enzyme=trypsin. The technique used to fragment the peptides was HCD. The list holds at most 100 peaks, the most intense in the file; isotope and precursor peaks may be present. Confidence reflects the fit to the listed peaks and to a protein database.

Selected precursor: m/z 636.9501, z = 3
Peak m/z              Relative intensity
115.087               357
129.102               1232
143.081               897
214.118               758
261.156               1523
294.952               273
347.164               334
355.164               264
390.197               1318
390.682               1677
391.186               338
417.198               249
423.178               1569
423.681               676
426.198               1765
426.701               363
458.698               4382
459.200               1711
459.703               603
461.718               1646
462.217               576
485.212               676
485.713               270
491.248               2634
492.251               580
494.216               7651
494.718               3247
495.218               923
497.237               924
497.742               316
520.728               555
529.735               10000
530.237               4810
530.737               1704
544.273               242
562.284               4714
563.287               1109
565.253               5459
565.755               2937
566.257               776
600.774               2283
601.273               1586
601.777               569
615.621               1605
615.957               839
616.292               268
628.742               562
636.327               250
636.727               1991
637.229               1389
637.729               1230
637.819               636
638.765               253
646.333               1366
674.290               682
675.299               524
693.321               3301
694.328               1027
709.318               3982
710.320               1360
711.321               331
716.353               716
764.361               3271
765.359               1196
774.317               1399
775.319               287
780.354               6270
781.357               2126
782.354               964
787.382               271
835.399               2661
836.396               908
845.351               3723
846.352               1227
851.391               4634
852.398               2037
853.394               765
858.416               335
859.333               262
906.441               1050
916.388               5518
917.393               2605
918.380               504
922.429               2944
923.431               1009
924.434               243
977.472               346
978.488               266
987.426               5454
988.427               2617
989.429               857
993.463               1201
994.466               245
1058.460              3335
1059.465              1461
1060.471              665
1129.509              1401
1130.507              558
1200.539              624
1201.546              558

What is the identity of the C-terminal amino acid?
Lysine (K)

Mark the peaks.
internal AA-28 = 115.087, y1-18 = 129.102, internal AA = 143.081, internal AAA = 214.118, y3 = 261.156, y7^2 = 355.164, y4 = 390.197, y8^2 = 390.682, y8^2+i = 391.186, y9-18^2 = 417.198, b7^2 = 423.178, b7^2+i = 423.681, y9^2 = 426.198, y9^2+i = 426.701, b8^2 = 458.698, b8^2+i = 459.200, b8^2+2i = 459.703, y10^2 = 461.718, y10^2+i = 462.217, b9-18^2 = 485.212, b9-18^2+i = 485.713, y5 = 491.248, y5+i = 492.251, b9^2 = 494.216, b9^2+i = 494.718, b9^2+2i = 495.218, y11^2 = 497.237, y11^2+i = 497.742, b10-18^2 = 520.728, b10^2 = 529.735, b10^2+i = 530.237, b10^2+2i = 530.737, y6-18 = 544.273, y6 = 562.284, y6+i = 563.287, b11^2 = 565.253, b11^2+i = 565.755, b11^2+2i = 566.257, b12^2 = 600.774, b12^2+i = 601.273, b12^2+2i = 601.777, prec-64^3 = 615.621, prec-64^3+i = 615.957, prec-64^3+2i = 616.292, b13^2 = 674.290, y7 = 709.318, y7+i = 710.320, y7+2i = 711.321, y8-64 = 716.353, b6 = 774.317, b6+i = 775.319, y8 = 780.354, y8+i = 781.357, y8+2i = 782.354, b7 = 845.351, b7+i = 846.352, y9 = 851.391, y9+i = 852.398, y9+2i = 853.394, b8 = 916.388, b8+i = 917.393, y10 = 922.429, y10+i = 923.431, y10+2i = 924.434, b9 = 987.426, b9+i = 988.427, b9+2i = 989.429, y11 = 993.463, y11+i = 994.466, b10 = 1058.460, b10+i = 1059.465, b10+2i = 1060.471, b11 = 1129.509, b11+i = 1130.507, b12 = 1200.539, b12+i = 1201.546

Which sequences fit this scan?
{"KEEEEEAAAAAAM[Oxidation]ATEGGK": 0.90}

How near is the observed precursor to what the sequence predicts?
Theory gives m/z 636.9546; the error is then -7.0 ppm.

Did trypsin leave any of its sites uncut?
Missed cleavages: 1; C-terminal to K1.

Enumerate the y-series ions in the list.
y3, y4, y5, y6, y7, y8, y9, y10 and y11.